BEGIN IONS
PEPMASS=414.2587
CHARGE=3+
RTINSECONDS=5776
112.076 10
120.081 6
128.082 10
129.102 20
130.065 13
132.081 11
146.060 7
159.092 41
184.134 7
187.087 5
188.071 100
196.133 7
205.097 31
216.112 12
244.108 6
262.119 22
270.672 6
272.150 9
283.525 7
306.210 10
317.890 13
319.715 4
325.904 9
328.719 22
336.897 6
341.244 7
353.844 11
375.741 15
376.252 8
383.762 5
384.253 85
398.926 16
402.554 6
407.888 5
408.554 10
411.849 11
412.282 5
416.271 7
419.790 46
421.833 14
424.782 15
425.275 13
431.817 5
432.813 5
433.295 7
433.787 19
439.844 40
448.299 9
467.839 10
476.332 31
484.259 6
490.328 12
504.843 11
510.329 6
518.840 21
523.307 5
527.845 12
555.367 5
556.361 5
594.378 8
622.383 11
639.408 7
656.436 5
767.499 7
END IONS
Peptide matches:
- RVRQVKVLGW	99%
Mods: none; Chemical formula: C57H97N19O12; Calculated monoisotopic mass: 1239.7564 Da; Bonds covered: 7 of 9; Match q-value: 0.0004; Protein match: E3 ubiquitin-protein ligase MYCBP2 (MYCBP2, O75592); Position in protein: 3863-3872; Taxon: Homo sapiens; Order not fixed by the main ion series: R1-R3
Peak identities:
384.253 → b6²⁺
159.092 → Imm-W
205.097 → y1
262.119 → y2
518.840 → b9²⁺
433.787 → b7²⁺
375.741 → b6-NH3²⁺
424.782 → b7-H2O²⁺
425.275 → b7-NH3²⁺
490.328 → b8²⁺
622.383 → b5-NH3
639.408 → b5
767.499 → b6
510.329 → b9-NH3²⁺
244.108 → y2-H2O
120.081 → b2-NH3²⁺
270.672 → b4²⁺
412.282 → b3
187.087 → y1-H2O
523.307 → b4-NH3

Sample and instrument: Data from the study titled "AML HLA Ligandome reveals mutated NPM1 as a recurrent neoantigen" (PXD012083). The sample was prepared from Homo sapiens. The workflow contained no protease digestion step. Precursors were fragmented using HCD.